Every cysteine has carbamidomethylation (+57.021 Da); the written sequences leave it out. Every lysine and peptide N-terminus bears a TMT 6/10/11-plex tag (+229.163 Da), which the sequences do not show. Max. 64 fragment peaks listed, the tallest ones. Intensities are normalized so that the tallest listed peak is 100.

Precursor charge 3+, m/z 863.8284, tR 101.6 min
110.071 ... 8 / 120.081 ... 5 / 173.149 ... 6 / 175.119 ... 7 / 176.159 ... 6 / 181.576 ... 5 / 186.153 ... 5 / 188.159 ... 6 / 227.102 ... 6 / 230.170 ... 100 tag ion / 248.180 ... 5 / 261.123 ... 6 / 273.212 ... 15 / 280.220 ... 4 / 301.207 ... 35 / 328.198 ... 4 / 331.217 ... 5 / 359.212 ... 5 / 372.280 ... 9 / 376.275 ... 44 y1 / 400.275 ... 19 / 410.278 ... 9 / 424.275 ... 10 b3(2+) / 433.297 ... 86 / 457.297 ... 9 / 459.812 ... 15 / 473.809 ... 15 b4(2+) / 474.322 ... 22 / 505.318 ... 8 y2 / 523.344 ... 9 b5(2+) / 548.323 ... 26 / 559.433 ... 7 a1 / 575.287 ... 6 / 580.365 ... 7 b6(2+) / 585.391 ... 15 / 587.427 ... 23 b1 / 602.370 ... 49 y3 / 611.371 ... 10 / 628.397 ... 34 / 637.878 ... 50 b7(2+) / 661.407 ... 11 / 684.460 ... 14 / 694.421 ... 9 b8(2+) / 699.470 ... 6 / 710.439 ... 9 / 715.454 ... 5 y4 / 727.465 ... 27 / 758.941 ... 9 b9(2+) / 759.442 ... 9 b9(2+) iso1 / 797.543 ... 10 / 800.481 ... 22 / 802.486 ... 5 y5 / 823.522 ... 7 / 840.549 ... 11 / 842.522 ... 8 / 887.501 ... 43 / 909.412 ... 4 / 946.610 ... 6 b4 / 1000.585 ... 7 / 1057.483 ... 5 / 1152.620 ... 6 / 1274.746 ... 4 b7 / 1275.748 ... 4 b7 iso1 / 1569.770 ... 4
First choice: KPYVVNDLEAEASLPEK
Confidence: near certain
Modifications: only the fixed ones
Molecular formula: C109[13C]12H196N23[15N]3O35
Calculated mass: 2588.4670 Da
Mass error: -1.4 ppm
Share of listed intensity explained: 39%
From protein: Nucleolar protein 16 (Nop16, Q9CPT5)
Location: 90-106
Order not shown by the fragments: P2-Y3, A10-A12

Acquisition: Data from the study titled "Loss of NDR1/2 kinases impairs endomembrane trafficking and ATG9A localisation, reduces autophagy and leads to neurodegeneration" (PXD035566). This one is from Mus musculus. For digestion, trypsin was used. The measurements used Orbitrap Eclipse as the mass spectrometer and HCD for fragmentation.